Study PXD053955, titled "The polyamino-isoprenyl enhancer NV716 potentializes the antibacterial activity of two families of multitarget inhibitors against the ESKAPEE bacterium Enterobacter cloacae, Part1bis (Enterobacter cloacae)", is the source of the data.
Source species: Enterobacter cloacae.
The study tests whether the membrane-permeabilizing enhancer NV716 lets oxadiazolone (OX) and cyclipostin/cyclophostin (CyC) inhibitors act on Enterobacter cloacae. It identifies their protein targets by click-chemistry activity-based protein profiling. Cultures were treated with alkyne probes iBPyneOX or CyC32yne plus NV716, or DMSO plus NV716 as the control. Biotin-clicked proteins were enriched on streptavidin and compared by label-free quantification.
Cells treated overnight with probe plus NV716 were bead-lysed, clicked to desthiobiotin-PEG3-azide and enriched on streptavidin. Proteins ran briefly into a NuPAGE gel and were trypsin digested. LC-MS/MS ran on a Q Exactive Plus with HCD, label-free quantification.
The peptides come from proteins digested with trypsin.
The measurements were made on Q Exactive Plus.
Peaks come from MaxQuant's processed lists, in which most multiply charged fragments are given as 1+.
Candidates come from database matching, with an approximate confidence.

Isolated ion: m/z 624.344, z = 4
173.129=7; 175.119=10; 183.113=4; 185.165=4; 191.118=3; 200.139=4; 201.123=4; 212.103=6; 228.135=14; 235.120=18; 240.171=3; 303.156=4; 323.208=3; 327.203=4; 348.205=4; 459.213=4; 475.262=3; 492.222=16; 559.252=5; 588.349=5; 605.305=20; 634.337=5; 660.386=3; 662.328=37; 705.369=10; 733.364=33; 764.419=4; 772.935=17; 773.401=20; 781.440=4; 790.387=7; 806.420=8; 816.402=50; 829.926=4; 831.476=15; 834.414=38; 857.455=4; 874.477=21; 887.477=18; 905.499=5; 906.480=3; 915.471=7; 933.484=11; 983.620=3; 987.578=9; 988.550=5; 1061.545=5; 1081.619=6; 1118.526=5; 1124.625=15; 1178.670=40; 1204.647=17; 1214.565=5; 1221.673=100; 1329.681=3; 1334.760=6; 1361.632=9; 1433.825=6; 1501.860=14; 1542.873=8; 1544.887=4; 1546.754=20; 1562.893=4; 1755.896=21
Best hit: RGDYLGATVQVIPHITNAIK(+43.01)ER (75%) or something unlisted (25%)
Fragment assignments:
175.119,y1
475.262,y3
588.349,y4
874.477,y7
1124.625,y9
1221.673,y10
1334.760,y11
1433.825,y12
781.440,y13++
492.222,b4
605.305,b5
303.156,b5++
662.328,b6
733.364,b7
834.414,b8
933.484,b9
1061.545,b10
857.455,y7-NH3
1204.647,y10-NH3
772.935,y13-NH3++
816.402,b8-H2O
915.471,b9-H2O
634.337,a6
705.369,a7
806.420,a8
173.129,int. TV-CO
183.113,int. TV-H2O
200.139,int. VQ-CO
201.123,int. TV
228.135,int. VQ
235.120,int. PH
327.203,int. VQV
348.205,int. IPH